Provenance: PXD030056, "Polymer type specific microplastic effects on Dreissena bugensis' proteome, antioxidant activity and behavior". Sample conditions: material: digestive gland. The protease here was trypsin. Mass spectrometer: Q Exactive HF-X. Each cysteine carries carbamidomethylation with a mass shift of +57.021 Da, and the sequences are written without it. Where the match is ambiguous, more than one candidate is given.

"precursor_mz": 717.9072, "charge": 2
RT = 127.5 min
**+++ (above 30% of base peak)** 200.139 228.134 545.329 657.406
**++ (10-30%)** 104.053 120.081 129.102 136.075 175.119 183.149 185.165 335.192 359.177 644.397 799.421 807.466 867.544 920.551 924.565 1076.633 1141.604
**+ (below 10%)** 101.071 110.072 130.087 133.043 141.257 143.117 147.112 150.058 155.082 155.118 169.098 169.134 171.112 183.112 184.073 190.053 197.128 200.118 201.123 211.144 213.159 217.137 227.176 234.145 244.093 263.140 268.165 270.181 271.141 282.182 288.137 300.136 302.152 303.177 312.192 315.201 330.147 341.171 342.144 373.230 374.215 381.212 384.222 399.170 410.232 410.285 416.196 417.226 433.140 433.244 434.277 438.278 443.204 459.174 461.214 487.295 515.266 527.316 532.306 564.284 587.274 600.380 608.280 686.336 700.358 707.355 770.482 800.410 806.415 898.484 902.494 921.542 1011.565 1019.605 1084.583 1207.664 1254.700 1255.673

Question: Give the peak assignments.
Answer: 147.11 [y1], 234.15 [y2], 335.19 [y3], 545.33 [y5], 644.40 [y6], 807.47 [y7], 920.55 [y8], 1019.61 [y9], 1076.63 [y10], 1207.66 [y11], 228.13 [b2], 359.18 [b3], 416.20 [b4], 515.27 [b5], 129.10 [y1-18], 130.09 [y1-17], 527.32 [y5-18], 342.14 [b3-17], 399.17 [b4-17], 200.14 [a2], 169.13 [VP-28 internal], 183.15 [PL-28 internal], 185.17 [VI-28 internal], 197.13 [VP internal], 211.14 [PL internal], 213.16 [VI internal], 263.14 [YV internal], 270.18 [GVI internal], 288.14 [MGV internal], 302.15 [LMG internal], 312.19 [PLT internal], 433.24 [GVIY internal], 104.05 [immonium M], 136.08 [immonium Y]

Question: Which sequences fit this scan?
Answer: NLMGVIYVPLTSK (99%)

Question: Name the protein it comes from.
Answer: Protein-L-isoaspartate O-methyltransferase (DPMN_094080, A0A9D4L5F6, Dreissena polymorpha), residues 209 to 221 (shared; other genes: 1).

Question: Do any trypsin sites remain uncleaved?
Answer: Count: 0.

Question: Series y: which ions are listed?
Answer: y1, y2, y3, y5, y6, y7, y8, y9, y10 and y11.

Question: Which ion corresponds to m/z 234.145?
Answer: The peak at m/z 234.145 belongs to y2, i.e. the last 2 residues (SK), charge 1+.